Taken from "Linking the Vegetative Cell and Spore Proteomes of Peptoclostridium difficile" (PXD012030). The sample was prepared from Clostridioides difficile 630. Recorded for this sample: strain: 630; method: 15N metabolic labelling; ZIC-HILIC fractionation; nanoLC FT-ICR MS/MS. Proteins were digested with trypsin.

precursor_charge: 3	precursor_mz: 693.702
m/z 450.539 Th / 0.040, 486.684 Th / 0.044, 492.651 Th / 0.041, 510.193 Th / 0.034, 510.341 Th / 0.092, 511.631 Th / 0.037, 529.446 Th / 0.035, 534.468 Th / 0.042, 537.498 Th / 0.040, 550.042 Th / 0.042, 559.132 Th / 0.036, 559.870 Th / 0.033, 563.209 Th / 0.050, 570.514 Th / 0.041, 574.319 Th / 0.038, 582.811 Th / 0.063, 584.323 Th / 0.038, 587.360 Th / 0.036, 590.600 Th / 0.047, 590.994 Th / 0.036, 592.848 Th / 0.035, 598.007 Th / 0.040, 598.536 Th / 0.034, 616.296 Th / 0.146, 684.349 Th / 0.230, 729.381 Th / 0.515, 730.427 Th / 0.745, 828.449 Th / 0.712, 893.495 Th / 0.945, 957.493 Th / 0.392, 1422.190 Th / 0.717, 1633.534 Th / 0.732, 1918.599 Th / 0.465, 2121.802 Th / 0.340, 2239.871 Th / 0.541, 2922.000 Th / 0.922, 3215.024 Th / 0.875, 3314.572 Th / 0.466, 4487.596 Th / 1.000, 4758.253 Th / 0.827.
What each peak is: 510.341 is y4, 616.296 is b6, 729.381 is b7, 730.427 is y6, 828.449 is b8, 893.495 is y7, 957.493 is b9
Peptide call: KGEVSDLVETQYGYHIIK
Estimated probability: 90%
Modified residues: none; Formula: C94H147N23O30; Share of listed intensity explained: 31%; Backbone bonds with an ion: 7 of 17; Species: Clostridioides difficile; Order not shown by the fragments: K1-D6, T10-Q11, G13-Y14, H15-K18